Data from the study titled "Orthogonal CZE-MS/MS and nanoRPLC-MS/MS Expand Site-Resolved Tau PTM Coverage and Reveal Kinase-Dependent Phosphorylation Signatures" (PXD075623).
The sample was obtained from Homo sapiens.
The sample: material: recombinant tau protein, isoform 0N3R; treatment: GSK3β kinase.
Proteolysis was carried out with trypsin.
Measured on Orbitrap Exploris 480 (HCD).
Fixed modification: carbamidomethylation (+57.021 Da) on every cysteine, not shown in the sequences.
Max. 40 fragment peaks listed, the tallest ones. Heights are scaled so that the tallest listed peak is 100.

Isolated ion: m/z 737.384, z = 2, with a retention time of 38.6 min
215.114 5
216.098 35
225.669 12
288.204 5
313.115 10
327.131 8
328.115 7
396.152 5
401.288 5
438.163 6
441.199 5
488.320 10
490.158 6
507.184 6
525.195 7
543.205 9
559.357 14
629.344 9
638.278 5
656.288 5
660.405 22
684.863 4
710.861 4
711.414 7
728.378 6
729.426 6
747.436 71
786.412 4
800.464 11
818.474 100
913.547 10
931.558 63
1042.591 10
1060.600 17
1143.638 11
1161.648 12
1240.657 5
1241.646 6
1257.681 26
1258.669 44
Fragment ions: 288.20: y2, 401.29: y3, 488.32: y4, 559.36: y5, 660.41: y6, 747.44: y7, 818.47: y8, 931.56: y9, 1060.60: y10, 1161.65: y11, 1258.67: y12, 216.10: b2, 313.12: b3, 543.21: b5, 656.29: b6, 729.43: y7-H2O, 800.46: y8-H2O, 913.55: y9-H2O, 1042.59: y10-H2O, 1143.64: y11-H2O, 1240.66: y12-H2O, 1241.65: y12-NH3, 684.86: y13-H2O^2, 396.15: b4-H2O, 525.20: b5-H2O, 638.28: b6-H2O, 728.38: parent-H2O^2, 327.13: QN[Ammonia-loss]T internal, 328.12: N[Ammonia-loss]TE internal, 441.20: N[Ammonia-loss]TEL internal
Candidates:
1) SQN[Ammonia-loss]TELASTASLLR [90%]
Elemental formula: C61H104N18O24 | Calculated monoisotopic mass: 1472.7471 Da | Share of listed intensity explained: 86% | Bond coverage: 11 of 13 | Protein match: Transcription factor JunD (JUND, P17535) | Position in protein: 305-318 | Protein's organism: Homo sapiens | Observed mass: 1472.753 Da | Stretches of unproven order: S1-Q2, L13-R14